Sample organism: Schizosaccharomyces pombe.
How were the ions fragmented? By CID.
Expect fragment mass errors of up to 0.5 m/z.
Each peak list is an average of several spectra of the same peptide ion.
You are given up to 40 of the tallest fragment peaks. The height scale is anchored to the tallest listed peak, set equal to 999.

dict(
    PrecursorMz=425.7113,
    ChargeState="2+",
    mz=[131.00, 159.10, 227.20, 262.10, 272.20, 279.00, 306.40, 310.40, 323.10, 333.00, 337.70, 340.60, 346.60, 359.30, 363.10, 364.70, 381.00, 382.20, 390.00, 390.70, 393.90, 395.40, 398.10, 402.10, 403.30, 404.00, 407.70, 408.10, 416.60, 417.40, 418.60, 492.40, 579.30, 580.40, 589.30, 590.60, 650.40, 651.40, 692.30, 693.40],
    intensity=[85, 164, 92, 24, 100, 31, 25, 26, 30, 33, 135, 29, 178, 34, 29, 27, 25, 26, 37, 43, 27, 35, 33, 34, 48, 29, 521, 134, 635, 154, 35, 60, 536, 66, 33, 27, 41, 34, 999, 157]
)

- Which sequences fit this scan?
  SALSETDK - 0.99

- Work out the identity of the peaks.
  131.00: a2, 159.10: b2, 262.10: y2, 272.20: b3, 337.70: y6-H2O(2+), 346.60: y6(2+), 359.30: b4, 363.10: y3, 382.20: y7(2+), 416.60: precursor-H2O(2+), 492.40: y4, 579.30: y5, 580.40: y5 iso1, 589.30: b6, 692.30: y6, 693.40: y6 iso1